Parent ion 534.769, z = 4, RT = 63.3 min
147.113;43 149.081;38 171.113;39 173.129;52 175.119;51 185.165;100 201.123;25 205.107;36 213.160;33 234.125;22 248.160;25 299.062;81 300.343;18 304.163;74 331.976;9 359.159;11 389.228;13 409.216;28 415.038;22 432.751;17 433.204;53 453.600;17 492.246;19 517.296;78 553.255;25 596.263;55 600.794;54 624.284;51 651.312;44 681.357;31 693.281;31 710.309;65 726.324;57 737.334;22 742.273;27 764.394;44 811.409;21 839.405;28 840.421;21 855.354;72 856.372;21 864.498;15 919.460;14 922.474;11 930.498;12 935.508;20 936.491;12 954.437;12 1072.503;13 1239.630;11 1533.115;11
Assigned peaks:
| m/z | ion |
|---|---|
| 175.119 | y1 +R |
| 304.163 | y2 +E |
| 433.204 | y3 +E |
| 596.263 | y4 +Y |
| 710.309 | y5 +N |
| 936.491 | y7 +IL |
| 492.246 | b4 |
| 737.334 | b6 +MN |
| 600.794 | b10++ |
| 693.281 | y5-NH3 |
| 919.460 | y7-NH3 |
Putative peptide: KFSEMNVVHQILNYEER (99%)
Intensity explained: 26%; Backbone bonds with an ion: 8 of 16; Taxon: Plasmodium falciparum; Observed mass: 2135.047 Da

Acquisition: Species: Plasmodium falciparum 3D7. Sample conditions: strain: 3D7. The proteins were cleaved with trypsin. The mass spectrometer used was Q Exactive HF-X, with HCD as the fragmentation method.